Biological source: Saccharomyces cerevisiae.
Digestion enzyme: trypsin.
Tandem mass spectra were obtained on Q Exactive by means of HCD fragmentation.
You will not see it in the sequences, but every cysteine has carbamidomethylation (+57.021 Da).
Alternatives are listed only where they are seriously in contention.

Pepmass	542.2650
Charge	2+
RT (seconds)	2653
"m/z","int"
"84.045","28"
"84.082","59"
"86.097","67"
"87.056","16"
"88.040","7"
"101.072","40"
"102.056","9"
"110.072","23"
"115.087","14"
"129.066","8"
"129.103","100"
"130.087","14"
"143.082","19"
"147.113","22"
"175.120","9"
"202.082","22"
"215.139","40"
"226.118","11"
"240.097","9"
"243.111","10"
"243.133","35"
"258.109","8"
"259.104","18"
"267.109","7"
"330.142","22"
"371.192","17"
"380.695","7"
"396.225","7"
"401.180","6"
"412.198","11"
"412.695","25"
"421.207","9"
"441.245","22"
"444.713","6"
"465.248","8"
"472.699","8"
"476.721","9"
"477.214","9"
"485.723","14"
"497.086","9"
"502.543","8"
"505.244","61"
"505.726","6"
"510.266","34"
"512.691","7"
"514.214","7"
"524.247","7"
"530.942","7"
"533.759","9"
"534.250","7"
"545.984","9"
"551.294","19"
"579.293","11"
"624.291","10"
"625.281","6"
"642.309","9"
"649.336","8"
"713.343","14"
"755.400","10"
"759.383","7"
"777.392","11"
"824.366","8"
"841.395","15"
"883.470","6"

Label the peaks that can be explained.
147.113: y1
505.244: y4
642.309: y5
713.343: y6
841.395: y7
421.207: y7++
485.723: y8++
243.133: b2
371.192: b3
579.293: b5
129.103: y1-H2O
130.087: y1-NH3
441.245: y4-CH4SO
625.281: y5-NH3
824.366: y7-NH3
412.695: y7-NH3++
476.721: y8-H2O++
477.214: y8-NH3++
215.139: a2
551.294: a5
510.266: prec-CH4SO++
533.759: prec-NH3++
84.045: immonium E-H2O
84.082: immonium K-NH3
86.097: immonium L/I
87.056: immonium N
101.072: immonium Q
102.056: immonium E
110.072: immonium H

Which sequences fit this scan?
#1 LEQAHPNM(+15.99)K 0.99

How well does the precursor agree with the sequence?
From the calculated m/z, 542.2662, an error of -2.2 ppm follows.